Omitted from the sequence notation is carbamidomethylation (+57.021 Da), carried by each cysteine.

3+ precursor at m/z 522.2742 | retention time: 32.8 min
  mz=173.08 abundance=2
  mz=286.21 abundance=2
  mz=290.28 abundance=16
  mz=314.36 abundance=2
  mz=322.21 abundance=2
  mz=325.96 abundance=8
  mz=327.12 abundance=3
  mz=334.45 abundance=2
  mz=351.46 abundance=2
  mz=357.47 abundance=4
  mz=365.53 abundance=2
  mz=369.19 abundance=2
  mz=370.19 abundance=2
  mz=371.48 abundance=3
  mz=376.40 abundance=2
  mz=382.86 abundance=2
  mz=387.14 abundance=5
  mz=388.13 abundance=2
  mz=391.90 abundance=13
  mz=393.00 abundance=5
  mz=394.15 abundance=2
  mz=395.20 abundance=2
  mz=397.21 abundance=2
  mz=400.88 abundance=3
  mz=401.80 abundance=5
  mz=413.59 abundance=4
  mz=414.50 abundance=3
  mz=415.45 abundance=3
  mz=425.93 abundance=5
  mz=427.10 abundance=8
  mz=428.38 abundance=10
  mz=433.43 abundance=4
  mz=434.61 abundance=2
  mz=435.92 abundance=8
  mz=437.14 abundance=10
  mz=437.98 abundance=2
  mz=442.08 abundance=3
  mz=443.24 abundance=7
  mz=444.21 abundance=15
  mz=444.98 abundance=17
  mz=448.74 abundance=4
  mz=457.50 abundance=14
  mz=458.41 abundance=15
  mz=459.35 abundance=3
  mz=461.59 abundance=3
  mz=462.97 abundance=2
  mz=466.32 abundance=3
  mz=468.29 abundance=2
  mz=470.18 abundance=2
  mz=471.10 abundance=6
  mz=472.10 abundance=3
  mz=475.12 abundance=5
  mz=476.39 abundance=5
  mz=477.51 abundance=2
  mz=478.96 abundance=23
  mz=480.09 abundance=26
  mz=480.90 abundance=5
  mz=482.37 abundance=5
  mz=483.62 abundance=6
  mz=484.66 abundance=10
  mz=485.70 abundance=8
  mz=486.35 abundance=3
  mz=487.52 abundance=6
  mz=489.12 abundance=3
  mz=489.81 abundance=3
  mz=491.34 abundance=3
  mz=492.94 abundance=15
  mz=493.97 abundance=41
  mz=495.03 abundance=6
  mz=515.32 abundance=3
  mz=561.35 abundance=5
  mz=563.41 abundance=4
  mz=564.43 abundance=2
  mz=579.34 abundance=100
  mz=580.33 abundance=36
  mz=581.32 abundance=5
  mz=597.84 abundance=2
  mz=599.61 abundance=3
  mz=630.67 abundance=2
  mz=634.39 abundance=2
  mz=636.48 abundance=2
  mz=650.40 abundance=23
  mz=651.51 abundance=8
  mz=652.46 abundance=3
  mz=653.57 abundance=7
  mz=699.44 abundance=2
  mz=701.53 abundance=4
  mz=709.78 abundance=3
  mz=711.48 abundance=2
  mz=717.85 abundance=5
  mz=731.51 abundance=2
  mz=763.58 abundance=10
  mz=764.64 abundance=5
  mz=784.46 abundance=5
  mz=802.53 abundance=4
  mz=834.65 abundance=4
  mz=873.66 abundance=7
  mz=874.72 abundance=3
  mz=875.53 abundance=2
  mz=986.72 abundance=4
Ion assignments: none made
Top candidate: unidentified
Observed mass: 1563.801 Da

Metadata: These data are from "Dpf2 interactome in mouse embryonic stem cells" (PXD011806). The sample was obtained from Mus musculus. Sample conditions: strain: E14; material: embryonic stem cells; extract: formaldehyde cross-linked FLAG affinity purification eluate, all gel bands. Enzyme: trypsin. Measured on LTQ Orbitrap Velos (CID). Fragment masses are of low resolution, good to about 0.5 m/z.